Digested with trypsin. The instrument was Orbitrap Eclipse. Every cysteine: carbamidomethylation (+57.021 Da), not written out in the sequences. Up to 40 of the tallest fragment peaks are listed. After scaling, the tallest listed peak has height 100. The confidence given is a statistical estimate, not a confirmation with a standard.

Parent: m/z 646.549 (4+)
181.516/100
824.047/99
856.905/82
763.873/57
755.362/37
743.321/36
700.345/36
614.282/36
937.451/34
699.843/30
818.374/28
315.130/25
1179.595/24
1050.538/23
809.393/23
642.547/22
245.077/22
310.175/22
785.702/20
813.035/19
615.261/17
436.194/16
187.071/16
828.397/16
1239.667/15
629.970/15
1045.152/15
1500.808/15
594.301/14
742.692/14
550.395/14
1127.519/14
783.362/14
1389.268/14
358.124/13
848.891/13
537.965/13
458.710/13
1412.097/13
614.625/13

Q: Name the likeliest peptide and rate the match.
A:
- (ac)-ADEKEQQGEQGYQLQSQHFYK [0.99]

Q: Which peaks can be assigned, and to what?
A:
- internal GE, 187.071
- internal DE, 245.077
- y2, 310.175
- internal QGE, 315.130
- b3, 358.124
- b7^2+, 436.194
- y4, 594.301
- b5, 615.261
- y11^2+, 699.843
- y11^2+ iso1, 700.345
- y18^3+, 742.692
- b6, 743.321
- y12-NH3^2+, 755.362
- y12^2+, 763.873
- y19^3+, 785.702
- y6, 809.393
- b20^3+, 813.035
- y20^3+, 824.047
- y13^2+, 828.397
- y14^2+, 856.905
- y7, 937.451
- y8, 1050.538

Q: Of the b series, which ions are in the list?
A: b3, b5, b6, b7 and b20.

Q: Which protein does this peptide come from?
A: Dynein 11 kDa light chain, flagellar outer arm (Q39579), residues 2 to 22.